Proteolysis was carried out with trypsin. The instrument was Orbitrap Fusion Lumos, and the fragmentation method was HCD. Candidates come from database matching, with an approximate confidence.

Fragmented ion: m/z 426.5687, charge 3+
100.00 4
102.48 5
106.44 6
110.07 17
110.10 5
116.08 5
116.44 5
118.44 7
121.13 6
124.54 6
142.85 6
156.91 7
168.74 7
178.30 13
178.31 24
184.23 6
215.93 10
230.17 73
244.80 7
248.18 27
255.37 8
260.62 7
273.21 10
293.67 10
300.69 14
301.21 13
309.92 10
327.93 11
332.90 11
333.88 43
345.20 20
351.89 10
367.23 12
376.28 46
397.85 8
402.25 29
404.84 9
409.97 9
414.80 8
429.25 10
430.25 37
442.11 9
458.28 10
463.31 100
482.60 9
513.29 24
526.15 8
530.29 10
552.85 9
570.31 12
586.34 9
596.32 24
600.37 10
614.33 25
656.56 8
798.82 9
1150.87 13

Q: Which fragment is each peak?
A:
376.28 y1+ +K(tmt)
463.31 y2+ +S
600.37 y3+ +H
300.69 y3++
301.21 b1+ +(tmt)-A
430.25 b2+ +E
513.29 b3-CH4SO+
614.33 b4-CH4SO+
273.21 a1+
402.25 a2+
110.07 imm H
230.17 intact tag

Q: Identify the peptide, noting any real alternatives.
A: (tmt)-AEM(ox)THSK(tmt)
Estimated confidence: 95%

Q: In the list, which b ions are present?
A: b1 and b2.

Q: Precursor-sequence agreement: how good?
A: Error -0.7 ppm vs. calculated m/z 426.5690.

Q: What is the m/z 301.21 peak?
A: The annotation at m/z 301.21 is b1+, which stands for the first residue (A), charge 1+.

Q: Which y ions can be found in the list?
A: y1, y2 and y3.